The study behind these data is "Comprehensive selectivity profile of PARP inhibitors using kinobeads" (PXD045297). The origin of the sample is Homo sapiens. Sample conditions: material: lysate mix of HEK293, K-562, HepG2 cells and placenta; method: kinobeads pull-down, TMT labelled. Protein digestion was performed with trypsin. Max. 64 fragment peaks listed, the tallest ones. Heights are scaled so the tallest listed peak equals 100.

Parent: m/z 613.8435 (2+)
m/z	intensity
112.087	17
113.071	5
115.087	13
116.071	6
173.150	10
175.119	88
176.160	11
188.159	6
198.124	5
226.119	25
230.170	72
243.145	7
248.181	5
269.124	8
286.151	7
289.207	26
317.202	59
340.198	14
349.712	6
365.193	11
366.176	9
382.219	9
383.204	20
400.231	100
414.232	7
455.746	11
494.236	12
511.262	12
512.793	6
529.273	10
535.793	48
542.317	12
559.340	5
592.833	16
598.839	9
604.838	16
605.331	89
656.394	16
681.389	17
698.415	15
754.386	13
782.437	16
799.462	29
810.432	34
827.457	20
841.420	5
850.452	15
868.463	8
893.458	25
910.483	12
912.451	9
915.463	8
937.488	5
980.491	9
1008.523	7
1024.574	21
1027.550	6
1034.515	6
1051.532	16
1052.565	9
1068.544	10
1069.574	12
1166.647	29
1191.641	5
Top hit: (+229.16)-SPQREPQR [85%] / other [15%]
Molecular formula: C48[13C]4H88N17[15N]O16; Calculated monoisotopic mass: 1225.6730 Da; Mass error: -0.5 ppm; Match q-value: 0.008; Protein match: Serine/threonine-protein kinase PAK 4 (PAK4, O96013); Organism: Homo sapiens; Precursor neutral mass: 1225.672 Da; Order not fixed by the main ion series: P2-Q3, P6-Q7
Peaks accounted for: Imm-R-NH3 (112.087); y1 (175.119); int. PQ-CO (198.124); int. PQ (226.119); whole tag (230.170); y2-NH3 (286.151); a1 (289.207); b1 (317.202); b4++ (349.712); y3-H2O (382.219); y3-NH3 (383.204); y3 (400.231); b5++ (414.232); y7++ (455.746); y4-H2O (511.262); y4 (529.273); b3 (542.317); precursor-H2O++ (604.838); precursor-NH3++ (605.331); b4-NH3 (681.389); b4 (698.415); a5 (799.462); b5-NH3 (810.432); b5 (827.457); y7-NH3 (893.458); y7 (910.483); a7 (1024.574); b7 (1052.565)